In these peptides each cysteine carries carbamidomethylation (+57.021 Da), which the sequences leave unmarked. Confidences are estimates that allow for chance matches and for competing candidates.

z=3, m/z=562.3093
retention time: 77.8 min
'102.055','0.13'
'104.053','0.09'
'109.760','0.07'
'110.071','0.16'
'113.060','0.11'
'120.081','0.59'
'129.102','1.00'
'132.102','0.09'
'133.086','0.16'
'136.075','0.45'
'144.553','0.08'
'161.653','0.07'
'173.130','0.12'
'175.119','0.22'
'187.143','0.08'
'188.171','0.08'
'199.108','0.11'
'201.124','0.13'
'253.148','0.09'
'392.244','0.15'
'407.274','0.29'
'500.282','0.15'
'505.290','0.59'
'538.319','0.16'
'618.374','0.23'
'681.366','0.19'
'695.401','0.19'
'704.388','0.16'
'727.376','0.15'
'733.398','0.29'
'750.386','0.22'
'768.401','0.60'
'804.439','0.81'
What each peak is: 175.119: y1 +R | 505.290: y4 +MAK | 253.148: y4++ | 618.374: y5 +I | 733.398: y6 +D | 804.439: y7 +A | 681.366: b7 | 768.401: b8 +S | 750.386: b8-H2O | 173.130: int. SL-CO | 201.124: int. SL | 104.053: Imm-M
Best hit: (pyro)-QRAITGASLADIMAKR
Probability correct: 90%
PTMs: cyclisation to pyroglutamate on the N-terminus | Chemical formula: C71H125N23O22S | Matched intensity: 45% | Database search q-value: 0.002 | Species: Mus musculus | Stretches of unproven order: Q1-A7, M13-K15

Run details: This one is from Mus musculus. Protease digestion: not performed. Data acquired on Q Exactive.